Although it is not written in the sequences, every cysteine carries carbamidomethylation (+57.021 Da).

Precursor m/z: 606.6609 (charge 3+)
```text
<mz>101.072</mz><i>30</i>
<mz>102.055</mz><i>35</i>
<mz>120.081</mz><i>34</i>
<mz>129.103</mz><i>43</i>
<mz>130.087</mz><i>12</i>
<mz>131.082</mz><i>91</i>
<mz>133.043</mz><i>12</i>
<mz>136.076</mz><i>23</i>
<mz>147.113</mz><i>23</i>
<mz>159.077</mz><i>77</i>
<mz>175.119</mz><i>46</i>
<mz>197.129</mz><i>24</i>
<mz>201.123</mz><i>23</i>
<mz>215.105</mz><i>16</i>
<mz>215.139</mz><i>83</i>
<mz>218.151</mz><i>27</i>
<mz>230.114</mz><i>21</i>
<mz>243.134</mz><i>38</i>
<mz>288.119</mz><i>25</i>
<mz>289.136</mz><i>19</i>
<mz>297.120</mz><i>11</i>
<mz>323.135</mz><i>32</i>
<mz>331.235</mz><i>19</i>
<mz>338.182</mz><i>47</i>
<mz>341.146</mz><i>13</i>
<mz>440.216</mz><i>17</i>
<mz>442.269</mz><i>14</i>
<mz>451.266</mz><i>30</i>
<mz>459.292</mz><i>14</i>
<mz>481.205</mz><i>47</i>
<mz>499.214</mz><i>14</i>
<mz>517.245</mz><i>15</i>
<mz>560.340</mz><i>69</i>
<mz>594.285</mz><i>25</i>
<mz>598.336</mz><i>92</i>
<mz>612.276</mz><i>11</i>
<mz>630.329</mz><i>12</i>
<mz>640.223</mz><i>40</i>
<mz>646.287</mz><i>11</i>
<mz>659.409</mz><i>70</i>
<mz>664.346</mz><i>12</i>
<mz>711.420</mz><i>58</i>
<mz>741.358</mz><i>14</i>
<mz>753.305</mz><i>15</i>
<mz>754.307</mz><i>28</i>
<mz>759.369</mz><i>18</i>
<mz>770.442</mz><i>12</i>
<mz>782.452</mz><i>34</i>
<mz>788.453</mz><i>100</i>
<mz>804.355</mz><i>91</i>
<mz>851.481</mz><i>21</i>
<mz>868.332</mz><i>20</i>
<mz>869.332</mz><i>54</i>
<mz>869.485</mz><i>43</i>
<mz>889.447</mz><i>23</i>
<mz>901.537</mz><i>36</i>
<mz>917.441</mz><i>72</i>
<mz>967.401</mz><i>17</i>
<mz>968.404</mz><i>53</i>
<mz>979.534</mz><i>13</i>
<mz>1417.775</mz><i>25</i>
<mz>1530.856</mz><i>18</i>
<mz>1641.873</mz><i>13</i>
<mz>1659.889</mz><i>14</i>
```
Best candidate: SAELCKDILEVTQIAK
Assignment confidence: 99%
Alternative assignments: none
PTMs: only the fixed ones; Molecular formula: C78H136N20O27S; Monoisotopic mass: 1816.9605 Da; Precursor mass error: +0.2 ppm; Explained intensity: 54%; Cleavages seen: 12 of 15; Protein match: Paraflagellar rod component (Tb10.6k15.1510, Q38A81); Protein's organism: Trypanosoma brucei; Precursor neutral mass: 1816.961 Da; Residues whose order the peaks leave open: S1-A2, C5-D7
Fragment assignments: 101.072 = Imm-Q, 102.055 = Imm-E, 129.103 = y1-H2O, 130.087 = y1-NH3, 131.082 = a2, 133.043 = Imm-C(cam), 147.113 = y1, 159.077 = b2, 201.123 = y2-NH3, 215.139 = internal EL-CO, 218.151 = y2, 230.114 = internal TQ, 243.134 = internal EL, 288.119 = b3, 331.235 = y3, 442.269 = y4-NH3, 459.292 = y4, 517.245 = internal LCKD, 560.340 = y5, 659.409 = y6, 770.442 = y7-H2O, 788.453 = y7, 804.355 = b7, 889.447 = a8, 901.537 = y8, 917.441 = b8, 1417.775 = y12, 1530.856 = y13, 1659.889 = y14

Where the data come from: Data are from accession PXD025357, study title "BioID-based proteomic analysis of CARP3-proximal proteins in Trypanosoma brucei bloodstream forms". Species: Trypanosoma brucei. The sample: material: cells; time: bloodstream form. Digestion was done with trypsin. The peptides were measured on Q Exactive. Note that fragments of known charge are reported as if singly charged.